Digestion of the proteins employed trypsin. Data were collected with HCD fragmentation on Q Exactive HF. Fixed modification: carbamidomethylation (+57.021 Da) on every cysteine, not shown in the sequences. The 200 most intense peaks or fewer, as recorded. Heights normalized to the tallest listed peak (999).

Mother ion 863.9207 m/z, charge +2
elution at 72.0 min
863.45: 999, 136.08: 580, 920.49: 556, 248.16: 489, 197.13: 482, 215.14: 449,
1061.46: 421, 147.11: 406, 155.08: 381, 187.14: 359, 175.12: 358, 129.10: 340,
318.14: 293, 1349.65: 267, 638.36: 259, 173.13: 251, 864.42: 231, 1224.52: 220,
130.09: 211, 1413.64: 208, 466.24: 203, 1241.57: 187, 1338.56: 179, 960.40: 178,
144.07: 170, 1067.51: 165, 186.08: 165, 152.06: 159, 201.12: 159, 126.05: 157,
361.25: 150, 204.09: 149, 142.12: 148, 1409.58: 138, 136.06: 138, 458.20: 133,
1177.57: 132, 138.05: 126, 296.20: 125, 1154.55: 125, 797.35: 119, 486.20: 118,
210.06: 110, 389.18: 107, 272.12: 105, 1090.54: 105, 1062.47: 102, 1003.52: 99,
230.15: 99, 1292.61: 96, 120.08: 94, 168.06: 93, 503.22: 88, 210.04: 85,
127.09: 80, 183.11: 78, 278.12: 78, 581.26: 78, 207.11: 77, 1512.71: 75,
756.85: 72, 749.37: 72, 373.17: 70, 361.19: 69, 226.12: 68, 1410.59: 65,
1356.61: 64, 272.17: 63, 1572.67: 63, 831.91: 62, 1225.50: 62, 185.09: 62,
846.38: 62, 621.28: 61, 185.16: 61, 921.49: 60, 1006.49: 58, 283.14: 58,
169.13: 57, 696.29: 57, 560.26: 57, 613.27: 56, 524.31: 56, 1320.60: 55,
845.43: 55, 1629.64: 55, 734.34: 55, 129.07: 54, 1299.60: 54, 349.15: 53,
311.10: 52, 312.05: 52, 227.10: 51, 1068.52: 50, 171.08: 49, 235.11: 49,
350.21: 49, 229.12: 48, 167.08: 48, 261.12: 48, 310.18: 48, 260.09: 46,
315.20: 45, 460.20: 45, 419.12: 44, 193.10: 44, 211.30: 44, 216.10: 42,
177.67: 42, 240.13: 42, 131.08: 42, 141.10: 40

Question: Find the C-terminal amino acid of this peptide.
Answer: Lysine, i.e. K.

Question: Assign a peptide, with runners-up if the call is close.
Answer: ITVGDSSM(ox)GPQGGYITK - near certain, 99%

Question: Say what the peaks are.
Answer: 147.11 = y1; 248.16 = y2; 361.25 = y3; 524.31 = y4; 638.36 = y6; 920.49 = y9; 1067.51 = y10; 1154.55 = y11; 1241.57 = y12; 1356.61 = y13; 1413.64 = y14; 1512.71 = y15; 756.85 = y15++; 215.14 = b2; 129.10 = y1-H2O; 130.09 = y1-NH3; 230.15 = y2-H2O; 1003.52 = y10-CH4SO; 1292.61 = y13-CH4SO; 197.13 = b2-H2O; 296.20 = b3-H2O; 846.38 = b9-H2O; 187.14 = a2; 260.09 = internal GDS; 272.12 = internal VGD; 278.12 = internal GGY; 373.17 = internal TVGD; 503.22 = internal PQGGY; 136.08 = imm(Y); 921.49 = y9 isotope

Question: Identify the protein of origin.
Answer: Synaptosomal-associated protein (ric-4, A5PEW5, Caenorhabditis elegans), residues 149 to 165.